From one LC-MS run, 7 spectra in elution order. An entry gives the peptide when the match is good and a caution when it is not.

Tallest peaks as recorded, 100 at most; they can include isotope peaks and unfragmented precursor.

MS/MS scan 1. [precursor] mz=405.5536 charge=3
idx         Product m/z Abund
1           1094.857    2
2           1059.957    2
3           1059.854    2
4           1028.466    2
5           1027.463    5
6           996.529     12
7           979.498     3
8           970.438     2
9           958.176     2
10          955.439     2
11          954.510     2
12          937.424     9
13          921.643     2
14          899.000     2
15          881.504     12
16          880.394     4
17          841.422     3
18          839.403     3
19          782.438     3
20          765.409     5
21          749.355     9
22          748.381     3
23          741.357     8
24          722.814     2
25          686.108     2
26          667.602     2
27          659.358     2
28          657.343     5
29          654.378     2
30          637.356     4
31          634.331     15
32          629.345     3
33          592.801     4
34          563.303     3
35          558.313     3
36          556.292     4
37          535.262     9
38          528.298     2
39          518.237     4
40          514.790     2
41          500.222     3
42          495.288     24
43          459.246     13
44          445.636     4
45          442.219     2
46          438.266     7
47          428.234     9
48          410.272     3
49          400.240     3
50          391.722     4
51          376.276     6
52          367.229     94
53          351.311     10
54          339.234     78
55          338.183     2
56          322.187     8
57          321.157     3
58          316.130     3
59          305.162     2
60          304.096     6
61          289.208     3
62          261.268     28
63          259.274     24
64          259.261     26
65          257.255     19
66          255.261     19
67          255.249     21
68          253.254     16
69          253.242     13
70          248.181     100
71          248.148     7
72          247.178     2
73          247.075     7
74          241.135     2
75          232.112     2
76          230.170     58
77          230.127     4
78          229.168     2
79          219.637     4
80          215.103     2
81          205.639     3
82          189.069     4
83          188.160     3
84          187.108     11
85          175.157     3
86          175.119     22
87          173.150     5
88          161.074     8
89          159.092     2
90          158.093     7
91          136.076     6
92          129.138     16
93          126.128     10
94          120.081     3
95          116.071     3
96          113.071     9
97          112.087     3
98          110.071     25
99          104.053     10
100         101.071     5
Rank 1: [TMT6plex]-Q[Ammonia-loss]SQTVHFR (doubtful, 35%); [TMT6plex]-QSQ[Ammonia-loss]TVHFR (doubtful, 5%)
Positional isomers that this scan does not fully resolve.
Measured neutral mass: 1213.639 Da
Annotated peaks for the leading candidate:
175.119 y1
322.187 y2
459.246 y3
230.127 y3++
558.313 y4
659.358 y5
428.234 b2
556.292 b3
657.343 b4
158.093 y1-NH3
305.162 y2-NH3
442.219 y3-NH3
400.240 a2
528.298 a3
629.345 a4
101.071 immonium Q
110.071 immonium H
112.087 immonium R-NH3
120.081 immonium F
230.170 tag ion
126.128 tag reporter
129.138 tag reporter

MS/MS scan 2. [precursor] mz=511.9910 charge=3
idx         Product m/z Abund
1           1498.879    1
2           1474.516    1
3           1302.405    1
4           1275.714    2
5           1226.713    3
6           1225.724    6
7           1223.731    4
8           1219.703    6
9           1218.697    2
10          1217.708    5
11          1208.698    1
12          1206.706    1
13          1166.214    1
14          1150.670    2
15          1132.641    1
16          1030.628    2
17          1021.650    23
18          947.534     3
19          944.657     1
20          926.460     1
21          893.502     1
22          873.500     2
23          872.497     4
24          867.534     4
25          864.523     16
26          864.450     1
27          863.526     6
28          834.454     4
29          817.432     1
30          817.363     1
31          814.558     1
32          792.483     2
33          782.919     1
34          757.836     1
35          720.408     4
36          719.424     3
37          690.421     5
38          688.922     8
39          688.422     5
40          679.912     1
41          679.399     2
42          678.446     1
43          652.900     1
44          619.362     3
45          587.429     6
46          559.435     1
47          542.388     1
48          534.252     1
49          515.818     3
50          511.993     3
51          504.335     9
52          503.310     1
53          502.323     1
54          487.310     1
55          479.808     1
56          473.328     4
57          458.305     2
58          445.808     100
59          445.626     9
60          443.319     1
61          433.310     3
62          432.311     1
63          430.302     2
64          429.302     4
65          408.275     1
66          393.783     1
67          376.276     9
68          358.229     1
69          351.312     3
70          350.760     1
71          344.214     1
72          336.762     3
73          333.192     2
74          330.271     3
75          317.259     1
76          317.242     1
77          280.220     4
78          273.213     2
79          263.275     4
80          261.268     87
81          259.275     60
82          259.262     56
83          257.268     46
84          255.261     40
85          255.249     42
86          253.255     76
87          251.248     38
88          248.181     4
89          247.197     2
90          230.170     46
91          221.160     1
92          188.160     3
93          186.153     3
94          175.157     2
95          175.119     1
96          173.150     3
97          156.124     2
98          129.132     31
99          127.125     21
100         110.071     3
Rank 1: [TMT6plex]-K[TMT6plex]INTN[Deamidated]QK[TMT6plex] (fairly confident, 90%)
Cleavages seen: 6 of 6; Measured neutral mass: 1532.951 Da
Annotated peaks:
376.276 y1
504.335 y2
619.362 y3
720.408 y4
834.454 y5
947.534 y6
587.429 b1
350.760 b2++
814.558 b3
458.305 b4++
1030.628 b5
515.818 b5++
487.310 y2-NH3
817.432 y5-NH3
559.435 a1
511.993 prec+++
230.170 tag ion
127.125 tag reporter
129.132 tag reporter

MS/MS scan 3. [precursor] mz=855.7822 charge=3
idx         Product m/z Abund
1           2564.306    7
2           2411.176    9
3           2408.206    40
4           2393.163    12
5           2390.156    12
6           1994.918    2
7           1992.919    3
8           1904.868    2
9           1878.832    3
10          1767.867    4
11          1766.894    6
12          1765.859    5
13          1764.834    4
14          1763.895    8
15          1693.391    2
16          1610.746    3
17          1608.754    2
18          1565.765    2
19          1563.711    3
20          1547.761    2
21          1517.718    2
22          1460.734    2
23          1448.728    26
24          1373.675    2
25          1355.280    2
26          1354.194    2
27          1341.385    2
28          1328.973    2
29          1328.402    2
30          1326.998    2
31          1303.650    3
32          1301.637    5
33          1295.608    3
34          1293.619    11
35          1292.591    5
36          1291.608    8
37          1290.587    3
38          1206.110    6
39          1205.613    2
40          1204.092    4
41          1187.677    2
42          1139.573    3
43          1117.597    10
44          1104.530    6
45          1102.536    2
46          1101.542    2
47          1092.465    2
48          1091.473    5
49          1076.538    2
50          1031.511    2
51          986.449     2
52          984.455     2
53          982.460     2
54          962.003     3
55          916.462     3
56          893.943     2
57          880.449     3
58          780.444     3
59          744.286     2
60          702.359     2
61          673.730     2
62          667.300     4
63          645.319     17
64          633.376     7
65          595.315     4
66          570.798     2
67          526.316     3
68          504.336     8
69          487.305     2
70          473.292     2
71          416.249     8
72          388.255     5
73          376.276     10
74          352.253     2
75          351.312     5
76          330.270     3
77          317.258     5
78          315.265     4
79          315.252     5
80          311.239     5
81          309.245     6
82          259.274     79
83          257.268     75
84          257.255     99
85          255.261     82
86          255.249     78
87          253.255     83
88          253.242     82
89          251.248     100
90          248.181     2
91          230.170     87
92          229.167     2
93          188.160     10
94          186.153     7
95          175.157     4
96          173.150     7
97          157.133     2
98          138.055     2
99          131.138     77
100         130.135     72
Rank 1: none found
Measured neutral mass: 2564.325 Da

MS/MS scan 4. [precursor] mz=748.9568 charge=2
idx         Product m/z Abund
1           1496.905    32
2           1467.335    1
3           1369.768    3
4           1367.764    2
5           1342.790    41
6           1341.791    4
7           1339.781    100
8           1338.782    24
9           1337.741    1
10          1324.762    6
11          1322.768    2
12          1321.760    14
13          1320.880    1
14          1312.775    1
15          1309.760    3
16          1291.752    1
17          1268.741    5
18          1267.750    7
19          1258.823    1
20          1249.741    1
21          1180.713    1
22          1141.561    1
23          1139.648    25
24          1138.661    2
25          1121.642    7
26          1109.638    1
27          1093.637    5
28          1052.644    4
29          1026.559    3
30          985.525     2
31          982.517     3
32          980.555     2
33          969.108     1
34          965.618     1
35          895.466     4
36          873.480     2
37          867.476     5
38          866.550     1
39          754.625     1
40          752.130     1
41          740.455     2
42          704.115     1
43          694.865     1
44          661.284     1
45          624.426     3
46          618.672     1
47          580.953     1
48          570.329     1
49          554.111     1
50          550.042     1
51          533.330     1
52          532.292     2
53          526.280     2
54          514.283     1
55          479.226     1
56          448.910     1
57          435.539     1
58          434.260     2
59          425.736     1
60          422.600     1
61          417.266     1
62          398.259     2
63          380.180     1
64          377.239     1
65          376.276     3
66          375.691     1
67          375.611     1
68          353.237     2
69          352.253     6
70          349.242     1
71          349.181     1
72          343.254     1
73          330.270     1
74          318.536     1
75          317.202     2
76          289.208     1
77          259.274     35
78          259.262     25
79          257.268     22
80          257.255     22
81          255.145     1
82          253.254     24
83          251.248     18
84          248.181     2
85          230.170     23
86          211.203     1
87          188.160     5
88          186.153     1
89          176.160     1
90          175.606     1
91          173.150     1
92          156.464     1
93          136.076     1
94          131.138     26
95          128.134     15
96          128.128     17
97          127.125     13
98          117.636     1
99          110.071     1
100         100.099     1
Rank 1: [TMT6plex]-SQSVLELLK[TMT6plex] with a sodium ion in place of a proton (+21.982 Da) (unlocalised) (tentative, 40%)
Measured neutral mass: 1495.899 Da
Annotated peaks:
376.276 y1
377.239 y4++
866.550 y5
965.618 y6
1052.644 y7
1180.713 y8
317.202 b1
532.292 b3
895.466 b6
1121.642 b8
514.283 b3-H2O
289.208 a1
417.266 a2
867.476 a6
1093.637 a8
1496.905 prec
230.170 tag ion
127.125 tag reporter
128.128 tag reporter
128.134 tag reporter
131.138 tag reporter

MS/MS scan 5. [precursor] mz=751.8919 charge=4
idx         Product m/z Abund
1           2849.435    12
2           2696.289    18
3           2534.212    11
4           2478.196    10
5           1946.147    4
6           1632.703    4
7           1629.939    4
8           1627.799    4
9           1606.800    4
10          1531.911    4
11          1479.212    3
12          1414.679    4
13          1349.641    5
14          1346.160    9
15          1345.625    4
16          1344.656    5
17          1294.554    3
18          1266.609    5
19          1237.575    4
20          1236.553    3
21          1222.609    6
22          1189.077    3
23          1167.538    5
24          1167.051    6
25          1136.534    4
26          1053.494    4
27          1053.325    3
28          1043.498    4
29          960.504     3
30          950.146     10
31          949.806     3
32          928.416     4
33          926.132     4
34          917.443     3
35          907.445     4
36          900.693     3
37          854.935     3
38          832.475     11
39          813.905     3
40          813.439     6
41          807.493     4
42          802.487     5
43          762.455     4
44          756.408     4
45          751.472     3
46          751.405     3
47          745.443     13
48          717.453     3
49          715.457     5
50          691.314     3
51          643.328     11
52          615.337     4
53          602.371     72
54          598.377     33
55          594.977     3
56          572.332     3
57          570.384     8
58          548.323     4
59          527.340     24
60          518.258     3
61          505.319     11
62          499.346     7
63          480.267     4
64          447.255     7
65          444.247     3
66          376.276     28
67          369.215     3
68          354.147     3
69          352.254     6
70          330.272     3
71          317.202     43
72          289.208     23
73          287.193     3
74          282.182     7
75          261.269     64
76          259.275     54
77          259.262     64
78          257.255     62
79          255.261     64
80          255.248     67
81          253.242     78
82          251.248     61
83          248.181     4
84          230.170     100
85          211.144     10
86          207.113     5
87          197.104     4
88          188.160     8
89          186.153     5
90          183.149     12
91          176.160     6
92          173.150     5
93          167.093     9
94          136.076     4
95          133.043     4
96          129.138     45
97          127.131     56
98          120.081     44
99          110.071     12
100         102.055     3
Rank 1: [TMT6plex]-SPLAFSFQDGRIEELC[Carbamidomethyl]TSIPEK[TMT6plex] plus a sodium ion in place of a proton (+21.982 Da), site not determined (fairly confident, 90%)
Measured neutral mass: 3003.538 Da
Annotated peaks:
376.276 y1
505.319 y2
602.371 y3
715.457 y4
802.487 y5
594.977 y13+++
2478.196 y19
317.202 b1
527.340 b3
598.377 b4
745.443 b5
832.475 b6
854.935 y12-NH3++
1136.534 b18-H2O++
289.208 a1
499.346 a3
570.384 a4
717.453 a5
282.182 int(PLA)
102.055 immonium E
120.081 immonium F
133.043 immonium C(cam)
230.170 tag ion
127.131 tag reporter
129.138 tag reporter

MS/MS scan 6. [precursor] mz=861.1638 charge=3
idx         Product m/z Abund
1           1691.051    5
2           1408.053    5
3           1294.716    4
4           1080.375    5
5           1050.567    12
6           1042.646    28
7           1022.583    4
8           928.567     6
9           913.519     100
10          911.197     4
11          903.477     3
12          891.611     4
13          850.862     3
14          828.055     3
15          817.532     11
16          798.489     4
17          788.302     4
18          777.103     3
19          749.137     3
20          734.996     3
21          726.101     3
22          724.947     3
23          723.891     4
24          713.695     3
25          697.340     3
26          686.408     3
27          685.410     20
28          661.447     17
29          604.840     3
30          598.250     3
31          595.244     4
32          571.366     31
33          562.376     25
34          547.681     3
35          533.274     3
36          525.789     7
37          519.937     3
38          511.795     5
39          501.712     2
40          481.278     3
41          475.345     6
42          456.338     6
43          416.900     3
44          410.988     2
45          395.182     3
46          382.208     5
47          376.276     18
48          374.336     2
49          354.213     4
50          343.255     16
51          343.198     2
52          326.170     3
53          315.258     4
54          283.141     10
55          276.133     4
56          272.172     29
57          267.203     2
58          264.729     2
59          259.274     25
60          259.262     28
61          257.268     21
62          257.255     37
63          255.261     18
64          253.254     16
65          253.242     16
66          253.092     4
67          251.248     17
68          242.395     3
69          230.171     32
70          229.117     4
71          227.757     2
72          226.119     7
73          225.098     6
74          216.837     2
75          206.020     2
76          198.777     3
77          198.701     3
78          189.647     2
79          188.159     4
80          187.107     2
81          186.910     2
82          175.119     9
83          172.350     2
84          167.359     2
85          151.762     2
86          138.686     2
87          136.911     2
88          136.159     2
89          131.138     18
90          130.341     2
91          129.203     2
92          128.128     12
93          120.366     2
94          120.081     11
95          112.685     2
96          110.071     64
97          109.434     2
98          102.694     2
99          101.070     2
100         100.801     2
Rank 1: [TMT6plex]-LLN[Deamidated]NLDHFQITPQGVVSVK[TMT6plex] (confident, 98%)
Cleavages seen: 13 of 18; Measured neutral mass: 2580.470 Da
Annotated peaks:
376.276 y1
475.345 y2
562.376 y3
661.447 y4
817.532 y6
1042.646 y8
343.255 b1
456.338 b2
571.366 b3
685.410 b4
798.489 b5
913.519 b6
1050.567 b7
525.789 b7++
928.567 y7-NH3
315.258 a1
1022.583 a7
187.107 int(VS)
225.098 int(DH-CO)
226.119 int(PQ)
229.117 int(LN[Deamidated])
253.092 int(DH)
276.133 int(FQ)
283.141 int(PQG)
343.198 int(QIT)
382.208 int(PQGV)
481.278 int(PQGVV)
101.070 immonium Q
110.071 immonium H
120.081 immonium F
230.171 tag ion
128.128 tag reporter
131.138 tag reporter
686.408 b4 13C

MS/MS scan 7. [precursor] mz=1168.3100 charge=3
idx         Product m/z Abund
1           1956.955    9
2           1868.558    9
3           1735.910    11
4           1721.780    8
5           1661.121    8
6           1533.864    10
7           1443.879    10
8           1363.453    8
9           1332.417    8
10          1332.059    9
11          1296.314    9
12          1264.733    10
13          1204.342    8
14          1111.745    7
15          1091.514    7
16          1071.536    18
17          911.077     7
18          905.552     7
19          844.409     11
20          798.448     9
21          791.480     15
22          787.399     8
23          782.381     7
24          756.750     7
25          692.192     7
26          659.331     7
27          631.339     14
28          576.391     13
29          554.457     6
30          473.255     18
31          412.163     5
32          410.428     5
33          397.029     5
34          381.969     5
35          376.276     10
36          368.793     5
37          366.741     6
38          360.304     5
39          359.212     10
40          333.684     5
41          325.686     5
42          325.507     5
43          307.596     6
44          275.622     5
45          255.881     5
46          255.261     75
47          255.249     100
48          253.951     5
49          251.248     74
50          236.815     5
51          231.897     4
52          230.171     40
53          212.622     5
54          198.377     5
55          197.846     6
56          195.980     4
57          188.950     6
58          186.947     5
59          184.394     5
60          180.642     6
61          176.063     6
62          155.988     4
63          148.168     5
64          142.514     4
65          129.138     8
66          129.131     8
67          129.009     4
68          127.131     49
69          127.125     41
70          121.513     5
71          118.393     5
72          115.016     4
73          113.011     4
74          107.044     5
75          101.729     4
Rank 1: [TMT6plex]-ENWQGINLPENEN[Deamidated]K[TMT6plex]VFQLVSQSLK[TMT6plex] (doubtful, 35%); [TMT6plex]-ENWQGINLPEN[Deamidated]ENK[TMT6plex]VFQLVSQSLK[TMT6plex] (doubtful, 35%); [TMT6plex]-ENWQGINLPENENK[TMT6plex]VFQ[Deamidated]LVSQSLK[TMT6plex] (doubtful, 10%)
Measured neutral mass: 3501.908 Da
Annotated peaks for the leading candidate:
376.276 y1
576.391 y3
791.480 y5
359.212 b1
473.255 b2
659.331 b3
787.399 b4
844.409 b5
1071.536 b7
631.339 a3
230.171 tag ion
127.125 tag reporter
127.131 tag reporter
129.131 tag reporter
129.138 tag reporter

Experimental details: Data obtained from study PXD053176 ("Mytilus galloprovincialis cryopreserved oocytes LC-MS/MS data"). The origin of the sample is Mytilus galloprovincialis. Digestion was done with trypsin. Acquisition instrument: LTQ Orbitrap Elite.